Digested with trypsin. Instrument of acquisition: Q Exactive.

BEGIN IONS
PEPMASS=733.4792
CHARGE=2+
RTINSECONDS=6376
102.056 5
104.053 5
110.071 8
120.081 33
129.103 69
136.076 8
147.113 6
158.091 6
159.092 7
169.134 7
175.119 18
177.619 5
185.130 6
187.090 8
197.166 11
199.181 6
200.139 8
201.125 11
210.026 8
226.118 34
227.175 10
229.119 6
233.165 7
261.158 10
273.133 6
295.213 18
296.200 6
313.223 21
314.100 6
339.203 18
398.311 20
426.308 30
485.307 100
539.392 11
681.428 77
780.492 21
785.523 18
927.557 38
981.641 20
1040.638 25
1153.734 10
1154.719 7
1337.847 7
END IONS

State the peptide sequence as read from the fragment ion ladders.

Converting the precursor at m/z 733.4792 (2+) to neutral mass gives 1464.944 Da.

y ladder, read from the C-terminal end, beginning with water plus a proton (19.018):
y1 147.113: +128.095 = K
y ion 485.307: +338.194 = residues left unassigned
y ion 681.428: +196.121 = possibly P + V
y ion 780.492: +99.064 = V
y ion 927.557: +147.065 = F
y ion 1040.638: +113.081 = L/I
y ion 1153.734: +113.096 = L/I
y ion 1337.847: +184.113 = possibly A + L/I
From the final y ion to the whole peptide (MH+): 128.10 = K

b ladder, starting at 1.007 for a proton, read from the N-terminus:
b2 200.139: +199.132 = possibly A + K
b3 313.223: +113.084 = L/I
b4 426.308: +113.085 = L/I
b5 539.392: +113.084 = L/I
b7 785.523: +246.131 = possibly F + V
b9 981.641: +196.118 = possibly P + V

From b 200.139, y 1337.847 and the neutral mass: 71.03 = A

Combined: KALLLFV[196.118 Da][338.194 Da]K. These steps give only the mass of each gap. Any L could be I.

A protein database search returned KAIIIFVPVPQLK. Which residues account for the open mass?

196.118 = PV (calculated 196.121)
338.194 = PQL (calculated 338.195)
Whole peptide: calculated 1464.943 Da, measured 1464.944.

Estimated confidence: very strong, 99%
Peak assignments: 147.113 (y1 +K); 485.307 (y4 +PQL); 681.428 (y6 +PV); 780.492 (y7 +V); 927.557 (y8 +F); 1040.638 (y9 +I); 1153.734 (y10 +I); 1337.847 (y12 +AI); 200.139 (b2 +KA); 313.223 (b3 +I); 426.308 (b4 +I); 539.392 (b5 +I); 785.523 (b7 +FV); 981.641 (b9 +PV); 129.103 (y1-H2O); 295.213 (b3-H2O); 296.200 (b3-NH3); 398.311 (a4); 185.130 (int AI); 199.181 (int II-CO); 226.118 (int PQ); 227.175 (int II); 233.165 (int IF-CO); 261.158 (int IF); 339.203 (int PQL); 120.081 (Imm-F)